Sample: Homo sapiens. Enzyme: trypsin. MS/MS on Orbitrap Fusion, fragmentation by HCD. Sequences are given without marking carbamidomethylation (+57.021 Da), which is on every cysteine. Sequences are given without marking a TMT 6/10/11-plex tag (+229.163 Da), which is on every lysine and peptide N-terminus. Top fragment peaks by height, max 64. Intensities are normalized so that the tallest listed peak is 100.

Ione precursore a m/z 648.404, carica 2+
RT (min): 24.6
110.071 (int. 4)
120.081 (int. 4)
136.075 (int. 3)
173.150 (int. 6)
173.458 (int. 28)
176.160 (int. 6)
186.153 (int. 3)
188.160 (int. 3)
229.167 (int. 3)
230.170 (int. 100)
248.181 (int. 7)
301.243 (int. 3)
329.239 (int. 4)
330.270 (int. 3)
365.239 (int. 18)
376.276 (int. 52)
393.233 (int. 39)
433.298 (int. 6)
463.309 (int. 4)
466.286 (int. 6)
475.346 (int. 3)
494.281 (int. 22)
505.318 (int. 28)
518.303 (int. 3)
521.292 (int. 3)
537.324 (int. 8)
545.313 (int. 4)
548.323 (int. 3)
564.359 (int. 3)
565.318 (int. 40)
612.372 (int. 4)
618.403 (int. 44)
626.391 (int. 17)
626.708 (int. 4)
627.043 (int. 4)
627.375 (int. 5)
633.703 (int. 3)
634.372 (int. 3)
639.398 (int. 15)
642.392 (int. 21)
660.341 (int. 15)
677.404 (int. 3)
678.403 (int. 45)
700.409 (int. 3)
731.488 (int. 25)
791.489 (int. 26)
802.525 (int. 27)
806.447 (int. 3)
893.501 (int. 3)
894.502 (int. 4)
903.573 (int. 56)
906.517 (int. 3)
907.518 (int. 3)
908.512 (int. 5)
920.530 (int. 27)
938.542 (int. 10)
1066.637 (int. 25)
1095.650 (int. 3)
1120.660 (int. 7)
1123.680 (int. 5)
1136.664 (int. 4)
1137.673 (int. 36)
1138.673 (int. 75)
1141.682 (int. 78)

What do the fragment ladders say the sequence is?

The neutral mass calculated from the precursor m/z 648.404 and charge 2+ is 1294.793 Da.

The y series goes from the C-terminus, and its starting value is water plus a proton (19.018):
y1 376.276: +357.258 = K(+229.16)
y2 505.318: +129.042 = E
y3 618.403: +113.085 = L/I
y4 731.488: +113.085 = L/I
y5 802.525: +71.037 = A
y6 903.573: +101.048 = T
From the last y ion to the intact peptide (MH+): 392.23 = Y with the terminal +229.16

b ions: N-terminus first, starting mass one proton (1.007):
b1 393.233: +392.226 = Y with the terminal +229.16
b2 494.281: +101.048 = T
b3 565.318: +71.037 = A
b4 678.403: +113.085 = L/I
b5 791.489: +113.086 = L/I
b6 920.530: +129.041 = E
From the final b ion to the full peptide (MH+, water subtracted): 357.26 = K(+229.16)

The spectrum matches YTAILEK, whose calculated mass is 1294.790 Da. The ladders do not distinguish L from I.

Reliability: secure, 99%
Fragment assignments: 376.28 (y1) | 505.32 (y2) | 618.40 (y3) | 731.49 (y4) | 802.53 (y5) | 903.57 (y6) | 393.23 (b1) | 494.28 (b2) | 565.32 (b3) | 678.40 (b4) | 791.49 (b5) | 920.53 (b6) | 365.24 (a1) | 466.29 (a2) | 537.32 (a3) | 639.40 (p-H2O^2) | 136.08 (immonium Y) | 230.17 (intact tag)